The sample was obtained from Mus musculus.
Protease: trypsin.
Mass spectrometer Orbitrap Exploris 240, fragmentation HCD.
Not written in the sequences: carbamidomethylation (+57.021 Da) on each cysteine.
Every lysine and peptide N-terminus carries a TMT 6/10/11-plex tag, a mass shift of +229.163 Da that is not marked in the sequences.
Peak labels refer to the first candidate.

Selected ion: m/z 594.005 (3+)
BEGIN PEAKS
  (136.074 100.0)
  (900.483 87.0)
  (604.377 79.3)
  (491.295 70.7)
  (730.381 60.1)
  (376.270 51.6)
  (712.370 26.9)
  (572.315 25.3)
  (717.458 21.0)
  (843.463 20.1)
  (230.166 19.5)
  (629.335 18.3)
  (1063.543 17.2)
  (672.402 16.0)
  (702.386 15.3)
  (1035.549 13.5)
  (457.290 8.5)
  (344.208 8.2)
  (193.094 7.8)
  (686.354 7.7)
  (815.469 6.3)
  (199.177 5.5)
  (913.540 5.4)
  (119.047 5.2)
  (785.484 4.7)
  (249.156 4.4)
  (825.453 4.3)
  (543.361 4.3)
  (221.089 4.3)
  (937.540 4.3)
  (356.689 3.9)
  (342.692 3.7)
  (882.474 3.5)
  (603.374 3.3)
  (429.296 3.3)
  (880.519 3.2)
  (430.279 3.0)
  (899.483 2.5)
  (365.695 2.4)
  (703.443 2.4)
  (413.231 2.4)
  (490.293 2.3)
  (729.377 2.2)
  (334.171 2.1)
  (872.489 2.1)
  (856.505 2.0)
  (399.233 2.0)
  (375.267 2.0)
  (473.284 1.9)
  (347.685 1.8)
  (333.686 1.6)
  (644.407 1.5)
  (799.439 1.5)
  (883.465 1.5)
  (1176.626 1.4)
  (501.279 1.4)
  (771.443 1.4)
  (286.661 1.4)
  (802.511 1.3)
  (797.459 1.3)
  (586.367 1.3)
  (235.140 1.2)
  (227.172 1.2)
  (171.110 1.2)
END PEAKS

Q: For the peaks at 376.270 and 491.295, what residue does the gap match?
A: Here the gap is 115.025, a match for aspartate (D) with its residue mass of 115.027.

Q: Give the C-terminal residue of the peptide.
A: It is lysine (K).

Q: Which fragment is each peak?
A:
y1: 376.270
y2: 491.295
y3: 604.377
y4: 717.458
y5: 880.519
y6: 937.540
b1: 344.208
b2: 457.290
b3: 572.315
b4: 629.335
b5: 730.381
b6: 843.463
b7: 900.483
b8: 1063.543
b9: 1176.626
y2-H2O: 473.284
y3-H2O: 586.367
b5-H2O: 712.370
b6-H2O: 825.453
b7-H2O: 882.474
b7-NH3: 883.465
a2: 429.296
a5: 702.386
a6: 815.469
a7: 872.489
a8: 1035.549
int LG: 171.110
int GY-CO: 193.094
int LL-CO: 199.177
int GY: 221.089
int LL: 227.172
int LGY: 334.171
imm. Y: 136.074
tag ion: 230.166

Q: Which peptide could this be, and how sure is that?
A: NLDGTLGYLLDK [99%]
Probable second peptide in the scan: TVLELQYVLDK [z=3] - b2 430.279, b3 543.361, b4 672.402, y4 703.443, b5 785.484, b6 913.540